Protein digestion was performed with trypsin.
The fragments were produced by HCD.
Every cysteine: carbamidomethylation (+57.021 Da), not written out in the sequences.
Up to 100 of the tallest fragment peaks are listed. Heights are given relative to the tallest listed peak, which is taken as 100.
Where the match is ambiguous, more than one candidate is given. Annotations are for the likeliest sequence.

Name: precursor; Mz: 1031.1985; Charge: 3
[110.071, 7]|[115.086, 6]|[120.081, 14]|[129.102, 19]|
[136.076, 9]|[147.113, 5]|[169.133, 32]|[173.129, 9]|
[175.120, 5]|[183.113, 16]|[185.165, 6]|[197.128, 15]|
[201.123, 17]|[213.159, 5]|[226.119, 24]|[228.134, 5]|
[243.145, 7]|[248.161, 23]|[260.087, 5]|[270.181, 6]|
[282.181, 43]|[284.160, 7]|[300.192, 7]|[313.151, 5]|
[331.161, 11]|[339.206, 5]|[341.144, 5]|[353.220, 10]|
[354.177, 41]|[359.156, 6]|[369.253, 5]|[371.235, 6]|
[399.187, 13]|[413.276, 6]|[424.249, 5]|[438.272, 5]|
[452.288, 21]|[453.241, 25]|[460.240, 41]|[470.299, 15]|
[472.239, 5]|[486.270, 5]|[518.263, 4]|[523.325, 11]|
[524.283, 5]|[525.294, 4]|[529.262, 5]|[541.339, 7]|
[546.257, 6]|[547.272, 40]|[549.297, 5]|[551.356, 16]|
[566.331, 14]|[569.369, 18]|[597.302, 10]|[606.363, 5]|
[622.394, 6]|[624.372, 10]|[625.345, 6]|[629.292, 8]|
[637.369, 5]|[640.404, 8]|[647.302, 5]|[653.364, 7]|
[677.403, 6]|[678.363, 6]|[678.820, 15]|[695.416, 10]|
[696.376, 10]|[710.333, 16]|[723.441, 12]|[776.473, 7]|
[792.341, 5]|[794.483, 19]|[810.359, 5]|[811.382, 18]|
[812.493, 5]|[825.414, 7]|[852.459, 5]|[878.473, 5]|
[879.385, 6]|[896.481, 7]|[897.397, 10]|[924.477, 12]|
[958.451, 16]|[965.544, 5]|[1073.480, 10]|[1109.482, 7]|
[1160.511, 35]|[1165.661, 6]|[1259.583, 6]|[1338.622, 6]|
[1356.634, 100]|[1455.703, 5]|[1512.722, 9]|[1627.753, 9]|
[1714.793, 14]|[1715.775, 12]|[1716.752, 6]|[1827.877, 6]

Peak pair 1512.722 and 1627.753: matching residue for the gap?
Gap: 115.031 | Match: asparagine (N) with deamidation | Residue mass: 115.027

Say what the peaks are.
{"y1": 147.113, "y2": 248.161, "y4": 460.240, "y5": 547.272, "y6": 710.333, "y7": 811.382, "y8": 958.451, "y9": 1073.480, "y10": 1160.511, "y11": 1259.583, "y12": 1356.634, "y12(2+)": 678.820, "y13": 1455.703, "y14": 1512.722, "y15": 1627.753, "y16": 1714.793, "y17": 1827.877, "b2": 201.123, "b3": 300.192, "b4": 413.276, "b5": 470.299, "b6": 569.369, "b7": 640.404, "b9": 812.493, "b12": 1165.661, "y1-18": 129.102, "y5-18": 529.262, "y12-18": 1338.622, "b2-18": 183.113, "b3-18": 282.181, "b5-18": 452.288, "b6-18": 551.356, "b7-18": 622.394, "b8-18": 723.441, "b9-18": 794.483, "a2": 173.129, "VP-28 internal": 169.133, "VL-28 internal": 185.165, "VP internal": 197.128, "VL internal": 213.159, "PQ internal": 226.119, "QV internal": 228.134, "SN[Deamidated]G internal": 260.087, "VLG internal": 270.181, "PVS internal": 284.160, "GVPV internal": 353.220, "PQQ internal": 354.177, "SN[Deamidated]GV internal": 359.156, "VLGV internal": 369.253, "PVSN[Deamidated] internal": 399.187, "PVSN[Deamidated]F internal": 546.257, "PQQVL internal": 566.331, "PVSN[Deamidated]FT internal": 647.302, "PQQVLS internal": 653.364, "imm F": 120.081, "imm Y": 136.076}

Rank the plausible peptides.
VTVLGVATAPQQVLSN[Deamidated]GVPVSN[Deamidated]FTYSPDTK (prob. 0.98)

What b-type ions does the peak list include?
b2, b3, b4, b5, b6, b7, b9 and b12.

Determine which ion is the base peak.
m/z 1356.634 represents y12, namely the last 12 residues (PVSNFTYSPDTK), charge 1+.

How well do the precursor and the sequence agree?
A theoretical m/z of 1031.1993 puts the error at -0.8 ppm.